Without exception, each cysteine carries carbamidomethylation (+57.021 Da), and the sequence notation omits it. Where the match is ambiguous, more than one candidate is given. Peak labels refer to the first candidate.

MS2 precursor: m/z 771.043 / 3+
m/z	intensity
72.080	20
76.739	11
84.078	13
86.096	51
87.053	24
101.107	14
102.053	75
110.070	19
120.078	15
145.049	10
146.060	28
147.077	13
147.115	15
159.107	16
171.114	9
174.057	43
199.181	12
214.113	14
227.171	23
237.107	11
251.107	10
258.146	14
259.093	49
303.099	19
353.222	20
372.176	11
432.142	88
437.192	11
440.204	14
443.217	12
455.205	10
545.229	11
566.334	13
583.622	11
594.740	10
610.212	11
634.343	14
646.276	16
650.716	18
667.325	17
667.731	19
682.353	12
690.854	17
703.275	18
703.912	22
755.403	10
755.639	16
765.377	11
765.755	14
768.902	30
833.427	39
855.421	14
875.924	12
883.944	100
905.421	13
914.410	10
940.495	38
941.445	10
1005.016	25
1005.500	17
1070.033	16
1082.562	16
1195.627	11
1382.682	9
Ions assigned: y_1 = 147.115; y_8 = 855.421; y_10 = 1082.562; y_11 = 1195.627; y_13^2 = 690.854; y_15^2 = 768.902; y_16^2 = 833.427; y_17^2 = 883.944; y_18^2 = 940.495; y_19^2 = 1005.016; b_1 = 174.057; b_2 = 303.099; b_3 = 432.142; b_4 = 545.229; b_5 = 646.276; y_13-NH3^2 = 682.353; precursor-NH3^3 = 765.377; internal-IG = 171.114; internal-IGS = 258.146; internal-EE = 259.093; internal-EEI = 372.176; Imm-V = 72.080; Imm-L/I = 86.096; Imm-K = 101.107
Peptide call: [Acetyl]-MEEITEGVNAINIGSGDTYKK [0.99]
PTMs: acetylation on the N-terminus
Elemental formula: C98H159N25O37S
Calculated monoisotopic mass: 2310.1049 Da
Intensity explained: 51%
Bond coverage: 11 of 20
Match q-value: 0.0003
Order not fixed by the main ion series: G7-V8, N9-A10, N12-I13, G14-K20

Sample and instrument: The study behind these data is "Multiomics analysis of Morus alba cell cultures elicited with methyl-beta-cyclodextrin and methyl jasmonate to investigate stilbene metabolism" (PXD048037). Sample species: Morus alba. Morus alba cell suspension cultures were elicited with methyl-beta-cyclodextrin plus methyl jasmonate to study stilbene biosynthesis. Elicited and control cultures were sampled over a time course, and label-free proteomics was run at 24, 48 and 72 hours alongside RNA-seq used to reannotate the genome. Proteolytic enzyme: trypsin. For these measurements the instrument was 6550 iFunnel Q-TOF LC/MS and fragmentation was done by CID.